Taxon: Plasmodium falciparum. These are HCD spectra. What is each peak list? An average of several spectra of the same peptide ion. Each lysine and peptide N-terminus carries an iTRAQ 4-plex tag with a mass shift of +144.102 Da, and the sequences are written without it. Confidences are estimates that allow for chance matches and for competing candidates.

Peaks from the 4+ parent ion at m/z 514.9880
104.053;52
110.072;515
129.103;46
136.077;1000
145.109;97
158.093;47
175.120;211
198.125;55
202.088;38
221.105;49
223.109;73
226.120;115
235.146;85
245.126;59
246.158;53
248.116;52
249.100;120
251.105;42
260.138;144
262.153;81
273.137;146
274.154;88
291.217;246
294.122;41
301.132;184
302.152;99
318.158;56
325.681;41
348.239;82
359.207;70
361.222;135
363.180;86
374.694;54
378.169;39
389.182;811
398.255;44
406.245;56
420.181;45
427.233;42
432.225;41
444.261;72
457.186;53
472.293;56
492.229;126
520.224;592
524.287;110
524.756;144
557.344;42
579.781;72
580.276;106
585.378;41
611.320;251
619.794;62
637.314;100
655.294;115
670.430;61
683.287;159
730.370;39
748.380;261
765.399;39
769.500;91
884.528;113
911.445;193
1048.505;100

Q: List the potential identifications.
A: EDMYTPQHYHSYVSR
Estimated confidence: almost certain, 99%
Other candidates: none

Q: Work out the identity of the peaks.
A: 104.053 (M immonium), 110.072 (H immonium), 136.077 (Y immonium), 145.109 (cleaved tag), 158.093 (y1-17), 175.120 (y1), 198.125 (int PQ-28), 223.109 (int SY-28), 226.120 (int PQ), 245.126 (y2-17), 246.158 (a1), 251.105 (int SY), 262.153 (y2), 273.137 (int HY-28), 274.154 (b1), 301.132 (int HY), 361.222 (y3), 363.180 (int PQH), 374.694 (y6(2+)), 389.182 (b2), 492.229 (a3), 520.224 (b3), 524.287 (y4), 524.756 (y8(2+)), 579.781 (y9-18(2+)), 580.276 (y9-17(2+)), 611.320 (y5), 637.314 (y10(2+)), 655.294 (b9(2+)), 683.287 (b4), 730.370 (y6-18), 748.380 (y6), 911.445 (y7), 1048.505 (y8)

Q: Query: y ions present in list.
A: y1, y2, y3, y4, y5, y6, y7, y8 and y10.

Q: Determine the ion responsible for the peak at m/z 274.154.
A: The ion b1 accounts for m/z 274.154: the first residue (E), charge 1+.

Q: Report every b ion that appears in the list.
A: b1, b2, b3, b4 and b9.